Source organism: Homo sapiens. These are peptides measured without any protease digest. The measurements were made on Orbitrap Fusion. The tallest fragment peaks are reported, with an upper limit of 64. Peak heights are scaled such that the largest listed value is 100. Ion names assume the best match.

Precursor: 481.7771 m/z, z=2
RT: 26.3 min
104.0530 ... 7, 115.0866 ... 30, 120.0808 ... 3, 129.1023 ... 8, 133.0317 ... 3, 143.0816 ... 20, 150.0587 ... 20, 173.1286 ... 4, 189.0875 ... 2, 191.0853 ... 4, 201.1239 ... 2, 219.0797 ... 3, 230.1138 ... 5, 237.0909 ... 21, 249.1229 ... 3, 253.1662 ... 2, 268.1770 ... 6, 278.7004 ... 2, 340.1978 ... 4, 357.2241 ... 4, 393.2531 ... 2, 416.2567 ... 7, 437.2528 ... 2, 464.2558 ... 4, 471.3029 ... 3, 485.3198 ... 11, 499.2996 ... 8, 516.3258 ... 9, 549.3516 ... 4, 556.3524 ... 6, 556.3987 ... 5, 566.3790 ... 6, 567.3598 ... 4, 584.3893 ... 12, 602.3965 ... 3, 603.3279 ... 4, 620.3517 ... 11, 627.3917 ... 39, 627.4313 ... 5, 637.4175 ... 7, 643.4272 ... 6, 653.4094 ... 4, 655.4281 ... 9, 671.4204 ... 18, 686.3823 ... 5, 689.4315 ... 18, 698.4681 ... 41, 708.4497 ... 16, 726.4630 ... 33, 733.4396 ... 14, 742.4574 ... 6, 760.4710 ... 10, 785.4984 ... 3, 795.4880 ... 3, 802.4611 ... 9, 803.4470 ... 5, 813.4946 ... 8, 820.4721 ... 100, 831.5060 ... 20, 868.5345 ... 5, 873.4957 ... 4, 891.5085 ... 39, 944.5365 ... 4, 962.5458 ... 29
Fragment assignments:
ion	m/z
y1	150.0587
y2	237.0909
y4	464.2558
y5	620.3517
y6	733.4396
y7	820.4721
y8	891.5085
b2	143.0816
b3	230.1138
b5	499.2996
b6	627.3917
b7	726.4630
b8	813.4946
y2-H2O	219.0797
y5-NH3	603.3279
y7-H2O	802.4611
y7-NH3	803.4470
y8-H2O	873.4957
y8-H2O^2	437.2528
b7-H2O	708.4497
b8-H2O	795.4880
a2	115.0866
a5	471.3029
a7	698.4681
a8	785.4984
p	962.5458
internal SL-CO	173.1286
internal SL	201.1239
internal SLR	357.2241
internal SLRK	485.3198
immonium M	104.0530
Leading candidate: AASLRKVSM [very high]
Chemical formula: C40H75N13O12S
Share of listed intensity explained: 70%
Bonds covered: 8 of 8
Observed mass: 961.540 Da